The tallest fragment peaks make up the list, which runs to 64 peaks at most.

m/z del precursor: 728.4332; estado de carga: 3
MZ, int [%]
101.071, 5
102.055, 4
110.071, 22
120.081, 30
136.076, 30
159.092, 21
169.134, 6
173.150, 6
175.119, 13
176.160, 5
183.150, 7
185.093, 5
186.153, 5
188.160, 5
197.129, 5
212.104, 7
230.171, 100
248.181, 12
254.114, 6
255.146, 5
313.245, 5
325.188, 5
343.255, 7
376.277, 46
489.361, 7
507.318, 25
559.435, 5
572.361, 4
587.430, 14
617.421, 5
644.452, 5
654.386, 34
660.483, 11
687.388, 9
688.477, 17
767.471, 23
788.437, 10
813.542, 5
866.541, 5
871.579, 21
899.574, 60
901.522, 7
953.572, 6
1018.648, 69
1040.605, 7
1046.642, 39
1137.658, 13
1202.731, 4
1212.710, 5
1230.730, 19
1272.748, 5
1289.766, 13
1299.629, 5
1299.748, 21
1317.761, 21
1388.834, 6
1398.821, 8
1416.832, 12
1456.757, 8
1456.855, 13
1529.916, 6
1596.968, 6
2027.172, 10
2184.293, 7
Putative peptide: (+229.16)-K(+229.16)TPNFPSSVLFMK(+229.16)
Conf.: confident
Chemical formula: C94[13C]12H170N19[15N]3O24S
Mass error: -0.7 ppm
Matched intensity: 70%
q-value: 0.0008
Protein match: Myoferlin (MYOF, Q9NZM1)
Residues: 1348-1360
Organism: Homo sapiens
Precursor neutral mass: 2182.278 Da
Residues whose order the peaks leave open: P3-N4
What each peak is:
  120.081 imm. F
  185.093 PS internal
  212.104 PN internal
  230.171 intact tag
  376.277 y1
  507.318 y2
  559.435 a1
  587.430 b1
  654.386 y3
  660.483 a2
  688.477 b2
  767.471 y4
  866.541 y5
  871.579 a4
  899.574 b4
  953.572 y6
  1018.648 a5
  1040.605 y7
  1046.642 b5
  1137.658 y8
  1202.731 a7
  1212.710 b7-H2O
  1230.730 b7
  1289.766 a8
  1299.748 b8-H2O
  1317.761 b8
  1388.834 a9
  1398.821 b9-H2O
  1416.832 b9
  1529.916 b10

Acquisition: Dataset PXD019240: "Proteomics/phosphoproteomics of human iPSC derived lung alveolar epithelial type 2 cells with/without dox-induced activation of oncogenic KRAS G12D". Derived from Homo sapiens. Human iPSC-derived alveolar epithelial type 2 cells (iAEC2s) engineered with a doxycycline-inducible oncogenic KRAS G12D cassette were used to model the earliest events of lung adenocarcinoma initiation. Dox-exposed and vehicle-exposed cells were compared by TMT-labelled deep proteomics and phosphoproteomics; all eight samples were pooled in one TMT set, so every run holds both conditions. Sample conditions: strain: iPSC line with NKX2-1 GFP and SFTPC tdTomato reporters; material: iPSC-derived alveolar epithelial type 2 cells; genotype: doxycycline-inducible KRAS G12D in AAVS1; extract: whole proteome; tmt mix: doxycycline vs vehicle. The proteins had been digested by trypsin. Data acquired on Q Exactive HF-X. These are deconvoluted peaks, so an ion of higher charge, the precursor included, can appear at its 1+ m/z.